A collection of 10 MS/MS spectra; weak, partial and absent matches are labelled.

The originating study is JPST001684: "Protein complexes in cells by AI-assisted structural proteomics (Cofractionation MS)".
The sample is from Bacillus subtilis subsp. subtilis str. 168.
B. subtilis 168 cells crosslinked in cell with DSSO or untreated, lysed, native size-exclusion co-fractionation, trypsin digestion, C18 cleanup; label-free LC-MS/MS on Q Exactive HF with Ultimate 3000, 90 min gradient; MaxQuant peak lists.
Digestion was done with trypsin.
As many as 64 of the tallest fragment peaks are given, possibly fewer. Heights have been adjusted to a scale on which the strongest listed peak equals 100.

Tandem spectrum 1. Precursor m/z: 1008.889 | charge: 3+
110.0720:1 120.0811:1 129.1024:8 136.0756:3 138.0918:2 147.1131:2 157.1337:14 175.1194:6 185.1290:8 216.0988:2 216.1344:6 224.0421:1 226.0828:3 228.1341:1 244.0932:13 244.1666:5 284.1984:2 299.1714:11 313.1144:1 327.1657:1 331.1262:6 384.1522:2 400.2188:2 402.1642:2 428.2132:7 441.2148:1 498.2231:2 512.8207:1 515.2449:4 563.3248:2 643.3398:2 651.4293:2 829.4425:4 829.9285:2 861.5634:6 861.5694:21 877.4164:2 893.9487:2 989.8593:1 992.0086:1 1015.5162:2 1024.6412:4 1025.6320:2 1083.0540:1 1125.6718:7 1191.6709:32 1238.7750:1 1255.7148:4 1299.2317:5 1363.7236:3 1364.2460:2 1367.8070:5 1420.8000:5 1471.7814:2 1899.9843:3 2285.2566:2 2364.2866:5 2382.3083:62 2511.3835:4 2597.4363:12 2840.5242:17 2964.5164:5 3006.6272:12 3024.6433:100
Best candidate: AINESKPSFIRVEADELTYPLHIIIR (0.99)
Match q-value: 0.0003
Source protein: Carboxypeptidase 1 (ypwA, P50848)
Protein positions: 338-363
Fragment ions:
mz,ion
175.1194,y1
651.4293,y5
861.5694,y7
1024.6412,y8
512.8207,y8++
1125.6718,y9
1238.7750,y10
1367.8070,y11
2285.2566,y19
2382.3083,y20
1191.6709,y20++
1255.7148,y21++
2597.4363,y22
1299.2317,y22++
1363.7236,y23++
2840.5242,y24
185.1290,b2
299.1714,b3
428.2132,b4
515.2449,b5
643.3398,b6
1471.7814,b13
829.4425,b15++
893.9487,b16++
1899.9843,b17
2364.2866,y20-H2O
498.2231,b5-NH3
992.0086,b18-H2O++
157.1337,a2
400.2188,a4
3024.6433,prec
216.0988,NE-CO internal
216.1344,SK internal
226.0828,NE-H2O internal
228.1341,IN internal
244.0932,NE internal
313.1144,NES-H2O internal
331.1262,NES internal
110.0720,H immonium
120.0811,F immonium
136.0756,Y immonium

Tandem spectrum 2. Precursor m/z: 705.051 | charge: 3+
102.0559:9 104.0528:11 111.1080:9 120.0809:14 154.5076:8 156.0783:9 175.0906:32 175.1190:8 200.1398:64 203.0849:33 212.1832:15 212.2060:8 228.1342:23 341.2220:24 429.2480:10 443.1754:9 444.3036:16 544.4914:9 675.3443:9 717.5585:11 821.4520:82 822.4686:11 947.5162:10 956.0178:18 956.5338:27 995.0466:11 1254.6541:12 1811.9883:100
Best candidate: MAVGLGADVTIIDLNADRLR (0.90)
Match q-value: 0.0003
Source protein: Alanine dehydrogenase (ald, Q08352)
Protein positions: 184-203
Fragment ions:
mz,ion
175.1190,y1
444.3036,y3
429.2480,y7++
821.4520,y15++
1811.9883,y17
956.0178,y18++
203.0849,b2
947.5162,y18-NH3++
175.0906,a2
200.1398,LN-CO internal
228.1342,LN internal
104.0528,M immonium

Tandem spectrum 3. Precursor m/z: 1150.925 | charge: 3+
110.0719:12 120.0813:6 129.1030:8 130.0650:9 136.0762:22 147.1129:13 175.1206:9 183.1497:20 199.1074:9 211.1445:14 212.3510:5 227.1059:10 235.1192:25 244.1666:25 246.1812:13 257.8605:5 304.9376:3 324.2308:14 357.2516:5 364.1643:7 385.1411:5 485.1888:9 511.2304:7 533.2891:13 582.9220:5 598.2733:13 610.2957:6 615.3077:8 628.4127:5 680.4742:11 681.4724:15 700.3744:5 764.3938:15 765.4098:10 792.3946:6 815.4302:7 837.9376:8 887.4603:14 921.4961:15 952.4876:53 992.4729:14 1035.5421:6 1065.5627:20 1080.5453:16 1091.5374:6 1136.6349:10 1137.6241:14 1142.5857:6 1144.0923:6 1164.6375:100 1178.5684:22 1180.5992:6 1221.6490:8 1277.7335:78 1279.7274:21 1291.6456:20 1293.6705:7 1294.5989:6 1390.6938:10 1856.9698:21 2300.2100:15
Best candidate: TIREDTVHIVPHEFVTWVLSVC[+71.0371]QSLEDVK (0.90)
Source protein: Penicillin V acylase (yxeI, P54948)
Protein positions: 91-119
Fragment ions:
mz,ion
147.1129,y1
246.1812,y2
992.4729,y8
1091.5374,y9
1178.5684,y10
1291.6456,y11
1144.0923,y19++
615.3077,b5
815.4302,b7
952.4876,b8
1065.5627,b9
533.2891,b9++
1164.6375,b10
764.3938,b13++
837.9376,b14++
887.4603,b15++
1080.5453,b18++
129.1030,y1-H2O
598.2733,b5-NH3
1856.9698,b16-H2O
1221.6490,b21-NH3++
1136.6349,a10
235.1192,PH internal
364.1643,PHE internal
511.2304,PHEF internal
610.2957,PHEFV internal
110.0719,H immonium
120.0813,F immonium

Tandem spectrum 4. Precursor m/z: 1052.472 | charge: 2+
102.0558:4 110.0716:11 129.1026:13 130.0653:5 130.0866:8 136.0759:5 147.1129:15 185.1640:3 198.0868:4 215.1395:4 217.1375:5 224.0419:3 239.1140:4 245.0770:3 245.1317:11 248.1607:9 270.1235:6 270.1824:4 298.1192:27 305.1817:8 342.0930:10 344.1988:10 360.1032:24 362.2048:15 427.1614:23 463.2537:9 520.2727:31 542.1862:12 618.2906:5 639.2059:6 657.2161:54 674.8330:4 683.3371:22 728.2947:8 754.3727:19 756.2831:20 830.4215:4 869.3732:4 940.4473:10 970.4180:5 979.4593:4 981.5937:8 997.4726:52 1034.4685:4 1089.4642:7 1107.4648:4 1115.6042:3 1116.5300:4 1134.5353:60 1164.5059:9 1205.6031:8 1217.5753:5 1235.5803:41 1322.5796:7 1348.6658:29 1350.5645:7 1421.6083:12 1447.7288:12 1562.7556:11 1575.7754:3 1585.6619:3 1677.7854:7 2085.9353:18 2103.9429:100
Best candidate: (pyro)-QWEDDVLTHGWAYGTGGTK (0.99)
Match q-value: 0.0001
Source protein: Uncharacterized NAD(P)H oxidoreductase YrkL (yrkL, P54439)
Protein positions: 77-95
Fragment ions:
mz,ion
147.1129,y1
248.1607,y2
305.1817,y3
362.2048,y4
463.2537,y5
520.2727,y6
683.3371,y7
754.3727,y8
940.4473,y9
997.4726,y10
1134.5353,y11
1235.5803,y12
618.2906,y12++
1348.6658,y13
674.8330,y13++
1447.7288,y14
1562.7556,y15
1677.7854,y16
298.1192,b2
427.1614,b3
542.1862,b4
657.2161,b5
756.2831,b6
869.3732,b7
970.4180,b8
1107.4648,b9
1164.5059,b10
1350.5645,b11
1421.6083,b12
129.1026,y1-H2O
130.0866,y1-NH3
344.1988,y4-H2O
979.4593,y10-H2O
1116.5300,y11-H2O
1217.5753,y12-H2O
639.2059,b5-H2O
1089.4642,b9-H2O
270.1235,a2
1322.5796,a11
2103.9429,prec
215.1395,LT internal
239.1140,TH internal
245.0770,ED internal
342.0930,EDD-H2O internal
360.1032,EDD internal
102.0558,E immonium
110.0716,H immonium
136.0759,Y immonium

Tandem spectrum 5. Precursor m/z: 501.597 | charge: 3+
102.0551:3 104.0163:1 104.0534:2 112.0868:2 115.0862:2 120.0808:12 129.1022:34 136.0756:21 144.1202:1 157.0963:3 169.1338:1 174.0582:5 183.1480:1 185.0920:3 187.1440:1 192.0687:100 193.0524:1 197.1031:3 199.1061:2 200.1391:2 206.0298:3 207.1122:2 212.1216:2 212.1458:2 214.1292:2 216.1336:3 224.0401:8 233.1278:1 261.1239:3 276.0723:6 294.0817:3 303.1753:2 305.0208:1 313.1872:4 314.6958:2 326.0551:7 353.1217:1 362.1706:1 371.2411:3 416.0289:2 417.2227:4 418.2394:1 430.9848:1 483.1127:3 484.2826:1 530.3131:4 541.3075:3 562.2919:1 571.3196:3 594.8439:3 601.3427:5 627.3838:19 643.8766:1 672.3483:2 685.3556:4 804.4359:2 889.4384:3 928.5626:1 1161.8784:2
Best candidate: ERLAAMTEALNQR (0.90)
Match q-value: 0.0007
Source protein: 1-acyl-sn-glycerol-3-phosphate acyltransferase (plsC, O07584)
Protein positions: 176-188
Fragment ions:
mz,ion
303.1753,y2
417.2227,y3
530.3131,y4
601.3427,y5
541.3075,b5
672.3483,b6
102.0551,a1
371.2411,a3
104.0534,M immonium
112.0868,R-NH3 immonium

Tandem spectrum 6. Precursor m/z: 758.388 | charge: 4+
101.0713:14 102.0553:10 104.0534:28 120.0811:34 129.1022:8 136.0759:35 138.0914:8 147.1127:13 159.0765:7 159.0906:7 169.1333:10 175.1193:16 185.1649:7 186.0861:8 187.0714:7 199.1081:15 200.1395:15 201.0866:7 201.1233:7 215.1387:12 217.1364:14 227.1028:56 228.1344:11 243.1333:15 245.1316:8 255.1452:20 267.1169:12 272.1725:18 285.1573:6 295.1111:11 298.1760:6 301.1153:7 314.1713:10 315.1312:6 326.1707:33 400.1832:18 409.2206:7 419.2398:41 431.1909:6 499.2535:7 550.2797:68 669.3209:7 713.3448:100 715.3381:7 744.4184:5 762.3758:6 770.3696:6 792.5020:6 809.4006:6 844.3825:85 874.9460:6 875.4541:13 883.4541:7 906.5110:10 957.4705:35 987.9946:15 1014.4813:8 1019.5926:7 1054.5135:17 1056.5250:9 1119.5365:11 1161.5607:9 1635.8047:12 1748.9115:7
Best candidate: VGQDVSEIWNIHGSILPEVLMYMFPR (0.99)
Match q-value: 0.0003
Source protein: SPbeta prophage-derived stress response protein SCP1 (yorD, P68575)
Protein positions: 5-30
Fragment ions:
mz,ion
175.1193,y1
272.1725,y2
419.2398,y3
550.2797,y4
713.3448,y5
844.3825,y6
957.4705,y7
1056.5250,y8
285.1573,b3
400.1832,b4
499.2535,b5
715.3381,b7
1014.4813,b9
1635.8047,b15
1748.9115,b16
874.9460,b16++
987.9946,b18++
255.1452,y2-NH3
809.4006,b15-H2O++
129.1022,a2
186.0861,GQ internal
199.1081,PE-CO internal
200.1395,NI-CO internal
201.1233,SI internal
215.1387,EI-CO internal
217.1364,LM-CO internal
227.1028,PE internal
228.1344,NI internal
243.1333,EI internal
245.1316,LM internal
267.1169,MY-CO internal
295.1111,MY internal
301.1153,GQD internal
326.1707,PEV internal
101.0713,Q immonium
102.0553,E immonium
104.0534,M immonium
120.0811,F immonium
136.0759,Y immonium
159.0906,W immonium

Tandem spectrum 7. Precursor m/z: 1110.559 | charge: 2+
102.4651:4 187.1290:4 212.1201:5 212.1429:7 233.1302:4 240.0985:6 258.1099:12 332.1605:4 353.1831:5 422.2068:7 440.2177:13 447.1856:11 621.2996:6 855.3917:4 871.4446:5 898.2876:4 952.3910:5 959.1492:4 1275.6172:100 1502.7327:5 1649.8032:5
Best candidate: EQLSLFNIPIISEDTGGSSGR (0.90)
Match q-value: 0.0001
Source protein: Chemoreceptor glutamine deamidase CheD (cheD, P40404)
Protein positions: 123-143
Fragment ions:
mz,ion
621.2996,y7
952.3910,y10
1275.6172,y13
1502.7327,y15
1649.8032,y16
258.1099,b2
240.0985,b2-H2O
353.1831,b3-H2O
440.2177,b4-H2O

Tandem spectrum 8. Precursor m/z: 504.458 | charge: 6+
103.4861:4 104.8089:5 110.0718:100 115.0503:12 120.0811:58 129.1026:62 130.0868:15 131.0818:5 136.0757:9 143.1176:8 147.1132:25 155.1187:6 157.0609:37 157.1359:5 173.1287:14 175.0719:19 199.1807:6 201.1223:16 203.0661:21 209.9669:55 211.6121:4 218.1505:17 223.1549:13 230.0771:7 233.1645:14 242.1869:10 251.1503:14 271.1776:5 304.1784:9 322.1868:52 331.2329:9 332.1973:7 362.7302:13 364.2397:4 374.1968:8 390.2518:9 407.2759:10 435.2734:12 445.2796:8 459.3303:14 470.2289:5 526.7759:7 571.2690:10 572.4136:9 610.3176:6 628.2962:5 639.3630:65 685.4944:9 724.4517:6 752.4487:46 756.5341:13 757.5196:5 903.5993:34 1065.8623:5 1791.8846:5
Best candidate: ALHLFGLLSDGGVHSHINHLFALLKLAK (0.90)
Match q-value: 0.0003
Source protein: 2,3-bisphosphoglycerate-independent phosphoglycerate mutase (gpmI, P39773)
Protein positions: 110-137
Fragment ions:
mz,ion
147.1132,y1
218.1505,y2
331.2329,y3
459.3303,y4
572.4136,y5
685.4944,y6
756.5341,y7
903.5993,y8
322.1868,b3
435.2734,b4
639.3630,b6
752.4487,b7
129.1026,y1-H2O
130.0868,y1-NH3
201.1223,y2-NH3
304.1784,b3-H2O
157.1359,a2
407.2759,a4
724.4517,a7
115.0503,GG internal
175.0719,SD-CO internal
203.0661,SD internal
223.1549,LH-CO internal
230.0771,DGG internal
242.1869,LK internal
251.1503,LH internal
332.1973,LFA internal
445.2796,LFAL internal
110.0718,H immonium
120.0811,F immonium

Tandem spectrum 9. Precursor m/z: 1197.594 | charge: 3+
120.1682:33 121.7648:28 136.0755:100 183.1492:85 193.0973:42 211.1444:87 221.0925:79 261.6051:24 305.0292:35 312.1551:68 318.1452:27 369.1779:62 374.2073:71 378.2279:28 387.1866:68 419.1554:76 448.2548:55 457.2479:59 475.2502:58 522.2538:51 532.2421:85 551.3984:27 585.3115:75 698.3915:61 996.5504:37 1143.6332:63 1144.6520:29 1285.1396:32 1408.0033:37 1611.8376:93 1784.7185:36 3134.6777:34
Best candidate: ESIGYPLYTPDISTAEQNPEEIFQAVIHTTAR (0.60); something unlisted (0.40)
Fragment ions:
mz,ion
448.2548,y4
585.3115,y5
698.3915,y6
996.5504,y9
1143.6332,y10
1611.8376,y14
387.1866,b4
312.1551,b3-H2O
369.1779,b4-H2O
532.2421,b5-H2O
183.1492,PL-CO internal
193.0973,GY-CO internal
211.1444,PL internal
221.0925,GY internal
318.1452,GYP internal
374.2073,YPL internal
136.0755,Y immonium

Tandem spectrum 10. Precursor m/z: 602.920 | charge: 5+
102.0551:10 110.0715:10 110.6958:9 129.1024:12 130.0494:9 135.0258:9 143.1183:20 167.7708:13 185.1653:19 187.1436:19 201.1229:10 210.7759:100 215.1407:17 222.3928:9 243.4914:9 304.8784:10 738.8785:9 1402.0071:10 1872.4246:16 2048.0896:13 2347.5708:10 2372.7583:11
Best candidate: TTAPEGLVLGHEITGEVIETGRDVEFIK (0.60); something unlisted (0.40)
Fragment ions:
mz,ion
738.8785,b15++
2048.0896,b20
129.1024,y1-H2O
102.0551,E immonium
110.0715,H immonium